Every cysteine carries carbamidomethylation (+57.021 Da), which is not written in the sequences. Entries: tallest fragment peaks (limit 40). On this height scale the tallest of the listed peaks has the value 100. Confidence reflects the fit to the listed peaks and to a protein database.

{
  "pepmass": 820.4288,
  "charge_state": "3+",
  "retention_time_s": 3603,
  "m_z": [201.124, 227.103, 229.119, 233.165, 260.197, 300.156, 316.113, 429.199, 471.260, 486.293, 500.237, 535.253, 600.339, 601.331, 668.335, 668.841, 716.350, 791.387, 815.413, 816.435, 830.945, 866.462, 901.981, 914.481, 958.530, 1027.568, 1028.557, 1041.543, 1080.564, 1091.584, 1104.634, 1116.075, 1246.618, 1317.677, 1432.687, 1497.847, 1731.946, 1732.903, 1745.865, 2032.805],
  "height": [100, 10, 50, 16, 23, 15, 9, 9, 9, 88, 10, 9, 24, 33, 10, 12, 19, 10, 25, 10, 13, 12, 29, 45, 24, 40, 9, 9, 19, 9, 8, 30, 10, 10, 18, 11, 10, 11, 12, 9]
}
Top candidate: DLADELAAYGADKVIVVDDPELK
Estimated probability: 0.99
PTMs: none
Calculated monoisotopic mass: 2458.2479 Da
Matched intensity: 70%
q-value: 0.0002
Organism: Anaerostipes caccae
Measured neutral mass: 2458.265 Da
What each peak is:
260.20	y2
486.29	y4
716.35	y6
815.41	y7
914.48	y8
1027.57	y9
830.95	y15++
866.46	y16++
901.98	y17++
958.53	y18++
1080.56	y20++
1116.08	y21++
229.12	b2
300.16	b3
1432.69	b14
201.12	a2
227.10	internal PE
316.11	internal ADE
429.20	internal LADE

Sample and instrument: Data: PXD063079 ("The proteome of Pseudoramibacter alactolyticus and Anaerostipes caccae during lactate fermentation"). Species listed for the study: Anaerostipes caccae and Pseudoramibacter alactolyticus. Conditions of this sample: material: cells; time: mid-exponential phase. Enzymatic digestion was performed using trypsin. Run on Q Exactive, fragmented with HCD.